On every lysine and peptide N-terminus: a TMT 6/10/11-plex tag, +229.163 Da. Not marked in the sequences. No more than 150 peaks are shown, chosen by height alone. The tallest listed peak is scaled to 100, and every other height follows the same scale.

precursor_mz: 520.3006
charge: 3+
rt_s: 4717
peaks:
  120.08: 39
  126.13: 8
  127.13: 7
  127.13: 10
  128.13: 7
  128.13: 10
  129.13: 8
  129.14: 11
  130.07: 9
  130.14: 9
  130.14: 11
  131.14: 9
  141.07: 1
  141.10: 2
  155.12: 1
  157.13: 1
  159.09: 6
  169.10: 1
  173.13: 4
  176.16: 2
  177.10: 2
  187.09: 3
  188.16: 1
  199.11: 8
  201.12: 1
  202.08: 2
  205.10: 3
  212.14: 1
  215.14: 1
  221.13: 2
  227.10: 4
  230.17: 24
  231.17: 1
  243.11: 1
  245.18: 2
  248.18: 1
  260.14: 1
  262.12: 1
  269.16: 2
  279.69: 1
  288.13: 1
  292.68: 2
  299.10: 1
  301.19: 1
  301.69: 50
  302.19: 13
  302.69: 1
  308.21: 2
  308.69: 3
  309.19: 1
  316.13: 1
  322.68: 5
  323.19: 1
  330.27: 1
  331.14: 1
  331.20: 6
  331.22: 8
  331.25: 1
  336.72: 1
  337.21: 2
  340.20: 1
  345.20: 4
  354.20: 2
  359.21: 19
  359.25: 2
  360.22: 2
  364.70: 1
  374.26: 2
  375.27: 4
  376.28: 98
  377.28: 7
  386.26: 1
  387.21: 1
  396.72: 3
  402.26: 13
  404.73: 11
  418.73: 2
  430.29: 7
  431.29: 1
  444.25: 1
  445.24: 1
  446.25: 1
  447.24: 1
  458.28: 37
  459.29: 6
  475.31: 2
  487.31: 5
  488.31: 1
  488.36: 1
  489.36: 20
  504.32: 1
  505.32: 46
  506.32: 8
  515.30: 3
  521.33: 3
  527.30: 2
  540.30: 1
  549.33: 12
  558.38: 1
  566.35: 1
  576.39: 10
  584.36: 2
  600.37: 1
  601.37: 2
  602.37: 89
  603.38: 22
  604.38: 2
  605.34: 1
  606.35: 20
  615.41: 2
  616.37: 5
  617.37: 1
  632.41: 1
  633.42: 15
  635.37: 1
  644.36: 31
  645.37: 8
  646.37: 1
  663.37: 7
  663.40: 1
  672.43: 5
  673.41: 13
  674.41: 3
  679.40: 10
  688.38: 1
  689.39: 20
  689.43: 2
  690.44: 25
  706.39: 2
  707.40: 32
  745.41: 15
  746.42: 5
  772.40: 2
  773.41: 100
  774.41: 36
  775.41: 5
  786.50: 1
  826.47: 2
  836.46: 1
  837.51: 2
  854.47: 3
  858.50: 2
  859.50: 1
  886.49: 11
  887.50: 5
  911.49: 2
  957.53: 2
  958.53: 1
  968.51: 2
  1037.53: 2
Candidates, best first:
1) EVWEIAPEK (prob. 99%)
Chemical formula: C67[13C]8H117N13[15N]2O20
Monoisotopic mass: 1557.8808 Da
Bonds covered: 8 of 8
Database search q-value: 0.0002
Protein's organism: Drosophila melanogaster
Neutral mass: 1557.880 Da
Order not shown by the fragments: none
Peak assignments: b4 = 773.41, y1 = 376.28, y3 = 602.37, y3++ = 301.69, y2 = 505.32, b2 = 458.28, b4 isotope = 774.41, b3 = 644.36, cleaved tag = 230.17, y3 isotope = 603.38, b1 = 359.21, a4 = 745.41, y4 = 673.41, y3++ isotope = 302.19, tag reporter = 130.14, tag reporter = 129.14, b5 = 886.49, tag reporter = 127.13, tag reporter = 128.13, tag reporter = 130.14, tag reporter = 131.14, b3 isotope = 645.37, tag reporter = 129.13, y2 isotope = 506.32, tag reporter = 126.13, PE-CO internal = 199.11, a1 = 331.22, tag reporter = 128.13, y1 isotope = 377.28, tag reporter = 127.13, a2 = 430.29, b2 isotope = 459.29, Imm-W = 159.09, y2-H2O = 487.31, a4 isotope = 746.42, b4 2nd isotope = 775.41, b5 isotope = 887.50, a3 = 616.37, PE internal = 227.10, y4 isotope = 674.41, b6 = 957.53, a5 = 858.50, y3-H2O++ = 292.68, y4++ = 337.21, b1 isotope = 360.22, y3 2nd isotope = 604.38, AP-CO internal = 141.10, y1-NH3 = 359.25, y3-H2O = 584.36, AP internal = 169.10, a3 isotope = 617.37, WE-CO internal = 288.13, WE internal = 316.13, b6 isotope = 958.53, y5 = 786.50, y3++ 2nd isotope = 302.69, cleaved tag isotope = 231.17, a2 isotope = 431.29, a5 isotope = 859.50, y2-H2O isotope = 488.31, b3 2nd isotope = 646.37

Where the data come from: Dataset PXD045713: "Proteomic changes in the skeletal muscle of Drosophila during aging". Taxonomy: Drosophila melanogaster. Recorded for this sample: run type: fraction series; strain: w1118; material: thorax (skeletal muscle), male; mixed conditions: age 1 week and 8 weeks; fraction: 12. The proteins had been digested by trypsin. How were the spectra acquired? On Orbitrap Fusion, using HCD.